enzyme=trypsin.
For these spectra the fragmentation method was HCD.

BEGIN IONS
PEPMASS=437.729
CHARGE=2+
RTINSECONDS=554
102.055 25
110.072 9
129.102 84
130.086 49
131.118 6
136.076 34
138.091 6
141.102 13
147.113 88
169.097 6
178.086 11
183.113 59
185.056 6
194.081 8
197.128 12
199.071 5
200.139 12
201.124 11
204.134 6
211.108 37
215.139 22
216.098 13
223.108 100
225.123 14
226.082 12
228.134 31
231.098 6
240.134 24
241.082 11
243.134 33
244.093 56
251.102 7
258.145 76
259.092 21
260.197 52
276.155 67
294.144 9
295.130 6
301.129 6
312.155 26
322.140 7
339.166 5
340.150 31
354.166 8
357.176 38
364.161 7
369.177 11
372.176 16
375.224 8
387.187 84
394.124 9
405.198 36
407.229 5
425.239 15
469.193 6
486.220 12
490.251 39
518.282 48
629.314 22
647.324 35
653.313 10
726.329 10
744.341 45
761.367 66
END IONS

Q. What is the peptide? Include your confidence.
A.
1. LNELEEK - 99%

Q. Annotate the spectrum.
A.
imm E	102.055
y1-H2O+	129.102
y1-NH3+	130.086
y1+	147.113
a2+	200.139
b2-NH3+	211.108
EL-CO internal	215.139
NE-CO internal	216.098
EL-H2O internal	225.123
NE-H2O internal	226.082
b2+	228.134
EE-CO internal	231.098
EE-H2O internal	241.082
EL internal	243.134
NE internal	244.093
y2-H2O+	258.145
EE internal	259.092
y2+	276.155
b3-H2O+	339.166
b3-NH3+	340.150
ELE-H2O internal	354.166
b3+	357.176
ELE internal	372.176
y3-H2O+	387.187
y3+	405.198
NELE internal	486.220
y4+	518.282
y5-H2O+	629.314
y5+	647.324
y6-NH3+	744.341
y6+	761.367